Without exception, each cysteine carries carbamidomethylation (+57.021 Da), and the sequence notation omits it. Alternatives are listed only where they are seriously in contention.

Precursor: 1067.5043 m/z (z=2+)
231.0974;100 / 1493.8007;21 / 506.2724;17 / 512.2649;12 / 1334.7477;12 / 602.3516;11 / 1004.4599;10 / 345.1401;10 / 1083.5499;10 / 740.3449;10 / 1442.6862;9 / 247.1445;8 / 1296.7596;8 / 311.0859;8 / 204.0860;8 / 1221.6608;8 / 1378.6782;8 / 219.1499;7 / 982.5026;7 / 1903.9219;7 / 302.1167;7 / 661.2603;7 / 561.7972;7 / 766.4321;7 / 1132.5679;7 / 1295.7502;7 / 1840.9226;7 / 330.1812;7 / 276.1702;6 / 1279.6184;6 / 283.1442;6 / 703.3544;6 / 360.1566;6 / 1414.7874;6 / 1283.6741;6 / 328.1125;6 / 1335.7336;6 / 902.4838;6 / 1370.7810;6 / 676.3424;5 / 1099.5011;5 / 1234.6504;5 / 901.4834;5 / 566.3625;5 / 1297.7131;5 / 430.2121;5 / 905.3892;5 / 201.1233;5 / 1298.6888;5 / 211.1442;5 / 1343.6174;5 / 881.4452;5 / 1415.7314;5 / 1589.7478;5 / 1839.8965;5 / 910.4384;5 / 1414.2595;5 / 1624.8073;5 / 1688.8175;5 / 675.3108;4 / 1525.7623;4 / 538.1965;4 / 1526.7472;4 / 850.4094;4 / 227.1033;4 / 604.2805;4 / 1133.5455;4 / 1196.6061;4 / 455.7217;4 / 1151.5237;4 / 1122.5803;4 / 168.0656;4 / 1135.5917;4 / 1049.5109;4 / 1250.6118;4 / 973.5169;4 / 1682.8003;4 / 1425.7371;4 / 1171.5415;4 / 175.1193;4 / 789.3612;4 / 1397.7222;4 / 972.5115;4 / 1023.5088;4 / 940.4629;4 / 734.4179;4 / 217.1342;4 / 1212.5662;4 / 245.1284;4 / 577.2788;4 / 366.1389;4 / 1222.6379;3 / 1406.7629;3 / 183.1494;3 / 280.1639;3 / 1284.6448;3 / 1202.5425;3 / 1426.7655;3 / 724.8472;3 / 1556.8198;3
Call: YFKPGM[+15.9949]PFDLMVFVTNPD
Assignment confidence: 70%
Not ruled out: YFKP[+15.9949]GMPFDLMVFVTNPD (prob. 25%)
The peaks do not settle the modification site.
Taxon: Homo sapiens
Precursor neutral mass: 2132.994 Da
Identified fragments, assuming the first:
| m/z | ion |
|---|---|
| 231.0974 | y2 |
| 283.1442 | a2 |
| 302.1167 | internal PGM[+15.9949] |
| 328.1125 | y3-NH3 |
| 345.1401 | y3 |
| 360.1566 | internal PFD |
| 430.2121 | internal KPGM[+15.9949] |
| 604.2805 | internal PFDLM |
| 661.2603 | internal PGM[+15.9949]PFD |
| 676.3424 | b6-CH4SO |
| 740.3449 | b6 |
| 1099.5011 | b9 |
| 1212.5662 | b10 |
| 1279.6184 | y11-H2O |
| 1343.6174 | b11 |
| 1378.6782 | b12-CH4SO |
| 1442.6862 | b12 |
| 1525.7623 | b13-CH4SO |
| 1589.7478 | b13 |
| 1688.8175 | b14 |
| 1903.9219 | b16 |

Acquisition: The sample was sourced from Homo sapiens. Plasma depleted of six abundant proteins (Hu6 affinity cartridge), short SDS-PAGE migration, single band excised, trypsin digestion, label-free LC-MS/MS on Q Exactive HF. Sample details: material: depleted plasma; treatment: adalimumab; clinical group: axial spondyloarthritis, non-responder. Protease for the digest: trypsin. Spectra from Q Exactive HF.